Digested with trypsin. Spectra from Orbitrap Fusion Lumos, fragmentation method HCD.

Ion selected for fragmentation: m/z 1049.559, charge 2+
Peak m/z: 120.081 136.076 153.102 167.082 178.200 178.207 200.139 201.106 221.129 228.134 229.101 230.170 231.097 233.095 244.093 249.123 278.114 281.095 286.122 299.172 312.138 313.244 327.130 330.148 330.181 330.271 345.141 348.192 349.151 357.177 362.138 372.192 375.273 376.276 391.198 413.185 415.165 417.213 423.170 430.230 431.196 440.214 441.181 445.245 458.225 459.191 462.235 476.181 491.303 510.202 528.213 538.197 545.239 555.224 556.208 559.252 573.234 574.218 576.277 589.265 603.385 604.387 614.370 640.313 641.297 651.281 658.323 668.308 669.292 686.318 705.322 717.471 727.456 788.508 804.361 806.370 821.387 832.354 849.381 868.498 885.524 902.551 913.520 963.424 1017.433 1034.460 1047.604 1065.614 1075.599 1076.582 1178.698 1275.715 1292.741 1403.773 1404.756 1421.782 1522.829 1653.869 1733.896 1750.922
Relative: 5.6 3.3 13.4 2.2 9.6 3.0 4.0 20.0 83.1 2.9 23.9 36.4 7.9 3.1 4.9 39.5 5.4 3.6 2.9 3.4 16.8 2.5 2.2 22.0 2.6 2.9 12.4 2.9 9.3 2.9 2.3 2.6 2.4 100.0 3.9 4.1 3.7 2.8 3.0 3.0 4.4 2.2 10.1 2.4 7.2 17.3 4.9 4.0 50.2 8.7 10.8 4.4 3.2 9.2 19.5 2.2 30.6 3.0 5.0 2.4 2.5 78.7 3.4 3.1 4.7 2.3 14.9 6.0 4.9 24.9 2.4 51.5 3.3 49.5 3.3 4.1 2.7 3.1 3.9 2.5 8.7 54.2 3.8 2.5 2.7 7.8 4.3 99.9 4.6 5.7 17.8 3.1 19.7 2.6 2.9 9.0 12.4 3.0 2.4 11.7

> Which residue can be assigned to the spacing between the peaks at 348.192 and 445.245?
The residue matching the gap of 97.053 is proline (P), residue mass 97.053.

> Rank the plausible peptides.
TFVPMTENIYNAIIDK[TMT6plex] - confident

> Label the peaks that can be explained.
376.276: y1 | 1065.614: y7 | 221.129: a2 | 604.387: y3 | 902.551: y6 | 717.471: y4 | 491.303: y2 | 788.508: y5 | 249.123: b2 | 230.170: intact tag | 573.234: int(PMTEN) | 686.318: int(PMTENI) | 229.101: int(PM) | 330.148: int(PMT) | 201.106: int(PM-CO) | 1292.741: y9 | 1178.698: y8 | 459.191: int(PMTE) | 312.138: int(PMT-H2O) | 345.141: int(TEN) | 1522.829: y11 | 1750.922: y13 | 349.151: int(YNA) | 1421.782: y10 | 885.524: y6-NH3 | 231.097: int(TE) | 458.225: int(TENI) | 120.081: immonium F | 278.114: int(YN) | 244.093: int(EN) | 462.235: int(IYNA) | 1047.604: y7-H2O | 806.370: b7 | 476.181: int(MTEN) | 200.139: int(NI-CO) | 391.198: int(NIY) | 299.172: int(NAI) | 136.076: immonium Y | 1275.715: y9-NH3 | 233.095: int(MT) | 1653.869: y12 | 1404.756: y10-NH3 | 348.192: b3 | 228.134: int(NI) | 357.177: int(ENI) | 330.181: b3-H2O | 1403.773: y10-H2O | 445.245: b4 | 1733.896: y13-NH3 | 362.138: int(MTE) | 327.130: int(TEN-H2O)

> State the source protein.
Long-chain fatty acid transport protein 2 (Slc27a2, O35488), residues 601 to 616.

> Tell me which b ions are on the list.
b2, b3, b4 and b7.

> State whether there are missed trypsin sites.
Missed sites: 0.